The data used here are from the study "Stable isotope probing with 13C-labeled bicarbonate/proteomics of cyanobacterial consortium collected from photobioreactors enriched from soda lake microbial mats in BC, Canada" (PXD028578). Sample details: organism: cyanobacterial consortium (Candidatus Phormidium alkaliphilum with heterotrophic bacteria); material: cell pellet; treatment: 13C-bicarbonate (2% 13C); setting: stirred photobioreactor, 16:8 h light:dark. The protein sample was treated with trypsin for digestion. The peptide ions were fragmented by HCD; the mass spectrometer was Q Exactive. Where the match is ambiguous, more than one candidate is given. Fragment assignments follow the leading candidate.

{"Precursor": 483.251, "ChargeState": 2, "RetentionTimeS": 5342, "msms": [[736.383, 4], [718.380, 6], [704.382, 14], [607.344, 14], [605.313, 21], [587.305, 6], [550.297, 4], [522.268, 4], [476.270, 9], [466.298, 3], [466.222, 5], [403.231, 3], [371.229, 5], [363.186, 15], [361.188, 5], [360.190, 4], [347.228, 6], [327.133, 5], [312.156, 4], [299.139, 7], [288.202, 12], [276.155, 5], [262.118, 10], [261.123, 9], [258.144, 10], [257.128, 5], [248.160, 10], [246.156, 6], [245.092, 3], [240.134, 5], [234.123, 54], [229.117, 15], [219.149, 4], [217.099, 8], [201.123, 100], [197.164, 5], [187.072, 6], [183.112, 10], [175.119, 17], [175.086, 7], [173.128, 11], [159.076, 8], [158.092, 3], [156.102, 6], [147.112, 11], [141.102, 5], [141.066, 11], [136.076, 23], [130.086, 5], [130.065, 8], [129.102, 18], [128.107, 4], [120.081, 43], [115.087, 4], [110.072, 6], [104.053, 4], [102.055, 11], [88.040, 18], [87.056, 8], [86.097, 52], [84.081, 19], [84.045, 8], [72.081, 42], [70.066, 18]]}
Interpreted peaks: {"72.081": "imm(V)", "84.045": "imm(E-H2O)", "84.081": "imm(K-NH3)", "86.097": "imm(L/I)", "87.056": "a1", "102.055": "imm(E)", "120.081": "imm(F)", "129.102": "y1-H2O", "130.086": "y1-NH3", "147.112": "y1", "234.123": "a2", "245.092": "b2-NH3", "258.144": "y2-H2O", "262.118": "b2", "276.155": "y2", "361.188": "b3", "363.186": "y3", "476.270": "y4", "587.305": "y5-H2O", "605.313": "y5", "704.382": "y6"}
Likeliest peptide: NFVELSEK
Conf.: near certain
Mods: none; Formula: C43H68N10O15; Bonds covered: 6 of 7; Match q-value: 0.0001; Observed mass: 964.487 Da